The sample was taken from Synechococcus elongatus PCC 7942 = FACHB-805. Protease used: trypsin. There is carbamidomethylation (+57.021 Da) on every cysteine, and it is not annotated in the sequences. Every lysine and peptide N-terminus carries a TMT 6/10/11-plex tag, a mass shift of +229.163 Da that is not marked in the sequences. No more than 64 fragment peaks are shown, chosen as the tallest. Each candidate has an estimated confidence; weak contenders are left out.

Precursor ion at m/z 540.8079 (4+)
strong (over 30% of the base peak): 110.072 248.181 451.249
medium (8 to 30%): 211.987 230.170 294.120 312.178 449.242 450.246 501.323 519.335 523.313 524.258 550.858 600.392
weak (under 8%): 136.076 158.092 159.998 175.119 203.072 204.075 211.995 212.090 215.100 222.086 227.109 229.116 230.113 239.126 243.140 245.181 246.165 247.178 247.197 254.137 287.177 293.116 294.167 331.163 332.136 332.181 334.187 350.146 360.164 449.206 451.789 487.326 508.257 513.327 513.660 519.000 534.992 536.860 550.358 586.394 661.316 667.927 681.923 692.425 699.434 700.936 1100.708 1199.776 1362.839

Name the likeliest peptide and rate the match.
{"VKESVVVYHHPDHR": "99%"}

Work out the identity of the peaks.
175.119 y1 +R; 312.178 y2 +H; 524.258 y4 +PD; 661.316 y5 +H; 331.163 y5 2+; 451.789 b4 2+; 501.323 b5 2+ +V; 1100.708 b6 +V; 550.858 b6 2+; 1199.776 b7 +V; 600.392 b7 2+; 1362.839 b8 +Y; 681.923 b8 2+; 158.092 y1-NH3; 294.167 y2-H2O; 350.146 HPD internal; 110.072 Imm-H; 136.076 Imm-Y; 230.170 cleaved tag

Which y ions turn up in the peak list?
y1, y2, y4 and y5.

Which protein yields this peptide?
Ferredoxin-thioredoxin reductase, variable chain (ftrV, P24018, Synechococcus sp.), residues 9 to 22.

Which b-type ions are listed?
b4, b5, b6, b7 and b8.